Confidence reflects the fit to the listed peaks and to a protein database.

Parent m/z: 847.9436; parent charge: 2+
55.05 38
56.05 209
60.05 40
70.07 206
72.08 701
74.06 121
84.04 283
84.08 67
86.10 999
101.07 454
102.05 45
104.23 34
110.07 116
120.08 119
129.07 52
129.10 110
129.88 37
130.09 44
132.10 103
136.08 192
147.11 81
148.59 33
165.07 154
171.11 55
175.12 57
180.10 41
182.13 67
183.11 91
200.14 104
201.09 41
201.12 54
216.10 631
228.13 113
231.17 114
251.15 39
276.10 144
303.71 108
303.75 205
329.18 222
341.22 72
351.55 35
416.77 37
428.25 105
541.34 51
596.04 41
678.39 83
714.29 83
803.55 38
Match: TNIVLHPADDLM[Oxidation]QVL (prob. 0.99)
Modifications: oxidation on M12 | Share of listed intensity explained: 68% | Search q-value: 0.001 | From protein: Sugar specific permease (FTRO_0013520, A0A3F3GXD2) | Protein's organism: Fructobacillus tropaeoli | Observed mass: 1693.873 Da | Cleavage: one end was not made by the enzyme | Order not fixed by the main ion series: T1-N2, P7-Q13
Peak labels: 70.07 = imm P | 72.08 = imm V | 74.06 = a1 | 84.04 = imm Q-17 | 86.10 = imm L/I | 101.07 = imm Q | 110.07 = imm H | 132.10 = y1 | 200.14 = internal-NI-28 | 216.10 = b2 | 228.13 = internal-NI | 231.17 = y2 | 251.15 = internal-LH | 276.10 = internal-M[Oxidation]Q | 329.18 = b3 | 341.22 = y3-18 | 428.25 = b4 | 541.34 = b5 | 678.39 = b6

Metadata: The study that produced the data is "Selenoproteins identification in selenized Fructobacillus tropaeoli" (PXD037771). The sample originates from Fructobacillus tropaeoli. Conditions of this sample: strain: CRL 2034; material: cell-free extract; medium: MRSf; time: 24 h growth; extract: size-exclusion chromatography selenium peak fraction, trypsin digest. Protease used: trypsin. Instrument = Q Exactive HF; fragmentation = HCD.